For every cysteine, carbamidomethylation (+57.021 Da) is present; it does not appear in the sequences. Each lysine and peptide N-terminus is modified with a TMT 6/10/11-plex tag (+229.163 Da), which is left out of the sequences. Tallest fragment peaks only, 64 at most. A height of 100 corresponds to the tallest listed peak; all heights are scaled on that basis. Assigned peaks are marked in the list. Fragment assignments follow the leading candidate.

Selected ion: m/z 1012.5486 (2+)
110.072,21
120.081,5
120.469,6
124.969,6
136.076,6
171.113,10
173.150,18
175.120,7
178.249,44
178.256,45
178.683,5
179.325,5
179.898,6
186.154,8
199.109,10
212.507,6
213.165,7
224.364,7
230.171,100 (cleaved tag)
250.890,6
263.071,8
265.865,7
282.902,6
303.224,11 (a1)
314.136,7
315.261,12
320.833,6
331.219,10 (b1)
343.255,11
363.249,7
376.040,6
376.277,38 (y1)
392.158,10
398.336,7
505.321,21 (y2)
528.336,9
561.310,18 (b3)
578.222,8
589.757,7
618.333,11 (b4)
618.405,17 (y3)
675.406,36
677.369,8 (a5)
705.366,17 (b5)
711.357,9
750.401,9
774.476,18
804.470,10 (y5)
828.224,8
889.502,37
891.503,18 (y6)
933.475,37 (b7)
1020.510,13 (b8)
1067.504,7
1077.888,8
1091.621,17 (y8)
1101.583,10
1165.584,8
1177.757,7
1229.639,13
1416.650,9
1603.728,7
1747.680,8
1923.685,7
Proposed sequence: TTEGSLDSLSGEIEK, 99%
Mods: only the fixed ones
Chemical formula: C80[13C]8H148N18[15N]2O33
Calculated mass: 2023.0727 Da
Precursor mass error: +4.9 ppm
Intensity explained: 39%
Cleavages seen: 11 of 14
Protein: Cobyrinic acid ac-diamide synthase (Dhaf_2794, B8FX99)
Residues: 190-204
Order taken from the database: T2-E3, L6-D7, G11-E12

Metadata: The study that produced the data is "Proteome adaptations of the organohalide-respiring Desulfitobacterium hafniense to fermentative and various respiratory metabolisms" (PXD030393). Source organism: Desulfitobacterium hafniense DCB-2. Conditions of this sample: strain: DCB-2; material: cells; extract: OFF-Gel peptide fraction; fraction: 01. The sample was digested using trypsin. For these measurements the instrument was Orbitrap Fusion Lumos and fragmentation was done by HCD.